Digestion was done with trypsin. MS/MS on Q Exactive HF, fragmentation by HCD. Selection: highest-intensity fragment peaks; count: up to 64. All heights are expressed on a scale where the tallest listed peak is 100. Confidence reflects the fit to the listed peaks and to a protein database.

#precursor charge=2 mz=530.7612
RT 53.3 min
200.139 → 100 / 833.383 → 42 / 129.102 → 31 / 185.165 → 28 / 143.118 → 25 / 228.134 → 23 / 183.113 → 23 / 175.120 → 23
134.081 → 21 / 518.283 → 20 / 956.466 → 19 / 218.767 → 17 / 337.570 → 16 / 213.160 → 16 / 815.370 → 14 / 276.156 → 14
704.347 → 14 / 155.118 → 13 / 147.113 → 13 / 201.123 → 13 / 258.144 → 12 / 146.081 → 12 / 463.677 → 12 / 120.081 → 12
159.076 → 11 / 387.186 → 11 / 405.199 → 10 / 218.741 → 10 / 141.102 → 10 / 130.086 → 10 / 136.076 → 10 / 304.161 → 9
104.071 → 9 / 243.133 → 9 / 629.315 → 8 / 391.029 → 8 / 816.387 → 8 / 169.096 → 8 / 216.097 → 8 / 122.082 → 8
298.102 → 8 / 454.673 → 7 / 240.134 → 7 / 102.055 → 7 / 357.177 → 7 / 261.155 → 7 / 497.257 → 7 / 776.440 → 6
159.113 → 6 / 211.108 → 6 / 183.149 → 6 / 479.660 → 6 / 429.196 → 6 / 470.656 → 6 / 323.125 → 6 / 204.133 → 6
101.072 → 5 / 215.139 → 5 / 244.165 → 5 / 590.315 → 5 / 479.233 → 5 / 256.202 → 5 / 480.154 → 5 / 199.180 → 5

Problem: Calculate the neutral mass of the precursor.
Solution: Neutral mass: 1059.508 Da; formula: (m/z − 1.00728) × 2.

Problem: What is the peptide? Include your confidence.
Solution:
* NLEE[Carbamidomethyl]LEEK (confidence 90%)

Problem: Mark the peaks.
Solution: 200.139 [a2]; 833.383 [y6]; 129.102 [y1-H2O]; 228.134 [b2]; 518.283 [y4]; 276.156 [y2]; 704.347 [y5]; 147.113 [y1]; 258.144 [y2-H2O]; 387.186 [y3-H2O]; 405.199 [y3]; 130.086 [y1-NH3]; 102.055 [imm. E]; 357.177 [b3]; 211.108 [b2-NH3]; 429.196 [LEE[Carbamidomethyl] internal]

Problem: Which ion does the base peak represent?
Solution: m/z 200.139: a2, the first 2 residues (NL), charge 1+, minus CO.